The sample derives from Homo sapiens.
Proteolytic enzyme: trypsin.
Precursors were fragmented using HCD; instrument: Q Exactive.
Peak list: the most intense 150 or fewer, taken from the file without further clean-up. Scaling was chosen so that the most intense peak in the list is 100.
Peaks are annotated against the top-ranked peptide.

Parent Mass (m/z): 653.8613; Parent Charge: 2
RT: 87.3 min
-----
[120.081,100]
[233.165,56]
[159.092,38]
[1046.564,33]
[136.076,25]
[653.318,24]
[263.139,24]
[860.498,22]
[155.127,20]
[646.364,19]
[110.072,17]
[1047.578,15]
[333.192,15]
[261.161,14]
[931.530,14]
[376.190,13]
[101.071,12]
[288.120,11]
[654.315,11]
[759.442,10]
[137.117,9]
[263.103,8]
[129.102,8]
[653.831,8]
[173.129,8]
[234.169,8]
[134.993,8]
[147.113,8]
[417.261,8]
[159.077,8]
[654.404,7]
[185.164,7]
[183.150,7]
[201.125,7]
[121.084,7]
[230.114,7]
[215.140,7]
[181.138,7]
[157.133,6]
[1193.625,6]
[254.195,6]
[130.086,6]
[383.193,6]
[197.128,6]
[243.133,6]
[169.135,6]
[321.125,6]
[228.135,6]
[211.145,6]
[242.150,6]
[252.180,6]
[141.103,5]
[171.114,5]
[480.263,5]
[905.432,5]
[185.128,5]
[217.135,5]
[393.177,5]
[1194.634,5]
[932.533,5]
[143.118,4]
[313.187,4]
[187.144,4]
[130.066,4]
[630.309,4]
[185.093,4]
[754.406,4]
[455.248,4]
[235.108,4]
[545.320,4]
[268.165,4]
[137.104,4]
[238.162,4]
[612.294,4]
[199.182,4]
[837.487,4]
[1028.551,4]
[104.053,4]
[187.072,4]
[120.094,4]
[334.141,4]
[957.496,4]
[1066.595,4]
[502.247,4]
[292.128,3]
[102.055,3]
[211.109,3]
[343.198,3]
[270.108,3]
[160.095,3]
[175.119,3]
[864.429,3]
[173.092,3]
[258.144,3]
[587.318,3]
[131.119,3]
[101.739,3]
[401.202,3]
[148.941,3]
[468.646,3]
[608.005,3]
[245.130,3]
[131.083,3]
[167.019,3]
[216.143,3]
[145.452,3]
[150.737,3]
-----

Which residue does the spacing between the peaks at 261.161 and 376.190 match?
The difference is 115.029, which corresponds to aspartate (D), residue mass 115.027.

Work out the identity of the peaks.
155.127 is y1, 254.195 is y2, 417.261 is y3, 545.320 is y4, 646.364 is y5, 759.442 is y6, 860.498 is y7, 931.530 is y8, 1046.564 is y9, 1193.625 is y10, 261.161 is b2, 376.190 is b3, 137.117 is y1-H2O, 1028.551 is y9-H2O, 233.165 is a2, 159.077 is DA-CO internal, 173.092 is AT internal, 187.072 is DA internal, 187.144 is TL-CO internal, 197.128 is TL-H2O internal, 215.140 is TL internal, 230.114 is TQ internal, 235.108 is FD-CO internal, 263.103 is FD internal, 263.139 is YV internal, 270.108 is DAT-H2O internal, 288.120 is DAT internal, 292.128 is QY internal, 334.141 is FDA internal, 343.198 is LTQ internal, 393.177 is TQY internal, 401.202 is DATL internal, 101.071 is Q immonium, 120.081 is F immonium, 136.076 is Y immonium, 121.084 is F immonium isotope, 234.169 is a2 isotope, 932.533 is y8 isotope, 1194.634 is y10 isotope

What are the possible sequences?
LFDATLTQYVK[Label:13C(6)15N(2)], probability 99%